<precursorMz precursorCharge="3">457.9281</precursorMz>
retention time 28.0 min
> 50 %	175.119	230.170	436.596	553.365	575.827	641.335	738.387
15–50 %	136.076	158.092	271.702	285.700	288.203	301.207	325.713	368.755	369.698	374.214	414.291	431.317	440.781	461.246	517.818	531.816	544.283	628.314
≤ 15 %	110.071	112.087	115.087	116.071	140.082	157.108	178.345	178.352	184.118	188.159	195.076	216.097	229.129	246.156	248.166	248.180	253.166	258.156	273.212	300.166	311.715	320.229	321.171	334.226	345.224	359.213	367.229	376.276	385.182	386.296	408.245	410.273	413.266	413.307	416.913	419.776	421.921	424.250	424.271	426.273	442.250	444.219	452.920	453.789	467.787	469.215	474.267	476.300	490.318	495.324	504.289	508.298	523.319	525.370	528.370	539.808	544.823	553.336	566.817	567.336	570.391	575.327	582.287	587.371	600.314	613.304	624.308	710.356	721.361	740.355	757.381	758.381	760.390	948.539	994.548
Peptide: [TMT6plex]-ALRPPM[Oxidation]SQAR (high)
PTMs: a TMT 6/10/11-plex tag on the N-terminus and oxidation on M6
Chemical formula: C55[13C]4H103N18[15N]O16S
Theoretical neutral mass: 1370.7655 Da
Explained intensity: 48%
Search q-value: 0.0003
Taxon: Homo sapiens
Measured neutral mass: 1370.762 Da
Order not fixed by the main ion series: P5-M6
Identified fragments:
  175.119 y1+
  246.156 y2+
  374.214 y3+
  461.246 y4+
  301.207 b1+
  414.291 b2+
  570.391 b3+
  285.700 b3++
  334.226 b4++
  157.108 y1-H2O+
  158.092 y1-NH3+
  229.129 y2-NH3+
  444.219 y4-NH3+
  544.283 y5-CH4SO+
  641.335 y6-CH4SO+
  738.387 y7-CH4SO+
  553.365 b3-NH3+
  325.713 b4-NH3++
  273.212 a1+
  386.296 a2+
  436.596 parent-CH4SO+++
  112.087 Imm-R-NH3
  230.170 intact tag

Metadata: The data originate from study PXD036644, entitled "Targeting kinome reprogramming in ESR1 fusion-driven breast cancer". Species in the dataset: Homo sapiens and Mus musculus. The sample: material: patient-derived xenograft tumor; clinical group: ER-positive breast cancer; fraction: 05. The proteins had been digested by trypsin. Fragmentation by HCD; spectra measured on LTQ Orbitrap.